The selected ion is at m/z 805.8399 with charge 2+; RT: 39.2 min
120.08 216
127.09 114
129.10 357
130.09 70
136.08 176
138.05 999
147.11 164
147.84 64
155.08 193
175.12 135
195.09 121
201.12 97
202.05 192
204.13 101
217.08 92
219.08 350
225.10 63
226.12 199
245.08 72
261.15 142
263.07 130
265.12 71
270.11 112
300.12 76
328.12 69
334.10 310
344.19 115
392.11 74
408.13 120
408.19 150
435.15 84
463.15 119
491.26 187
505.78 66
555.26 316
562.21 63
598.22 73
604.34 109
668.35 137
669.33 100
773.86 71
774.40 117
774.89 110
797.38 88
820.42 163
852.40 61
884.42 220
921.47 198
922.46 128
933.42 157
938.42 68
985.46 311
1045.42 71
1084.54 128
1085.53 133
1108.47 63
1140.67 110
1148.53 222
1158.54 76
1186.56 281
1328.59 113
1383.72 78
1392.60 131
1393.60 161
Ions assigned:
m/z 120.08: immonium F
m/z 129.10: y1-H2O
m/z 130.09: y1-NH3
m/z 136.08: immonium Y
m/z 147.11: y1
m/z 155.08: b2-CH4SO
m/z 204.13: y2
m/z 219.08: b2
m/z 261.15: y3
m/z 270.11: b3-CH4SO
m/z 334.10: b3
m/z 344.19: y4-CH4SO
m/z 392.11: internal-M[Oxidation]DE
m/z 408.19: y4
m/z 435.15: a4
m/z 463.15: b4
m/z 491.26: y5-CH4SO
m/z 555.26: y5
m/z 562.21: b5-CH4SO
m/z 668.35: y6
m/z 797.38: y7
m/z 820.42: y8-CH4SO
m/z 884.42: y8
m/z 921.47: y9-CH4SO
m/z 985.46: y9
m/z 1084.54: y10-CH4SO
m/z 1148.53: y10
m/z 1328.59: y12-CH4SO
m/z 1392.60: y12
m/z 1393.60: y12+i
ID: AM[Oxidation]DEYTSEIFM[Oxidation]GGK [99%]
Molecular formula: C68H103N15O26S2
Intensity explained: 54%
Bond coverage: 12 of 13
Observed mass: 1609.665 Da

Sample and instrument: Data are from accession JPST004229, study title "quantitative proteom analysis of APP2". The material is from Arabidopsis thaliana. Digestion: trypsin. Acquired on Orbitrap Exploris 480 with HCD.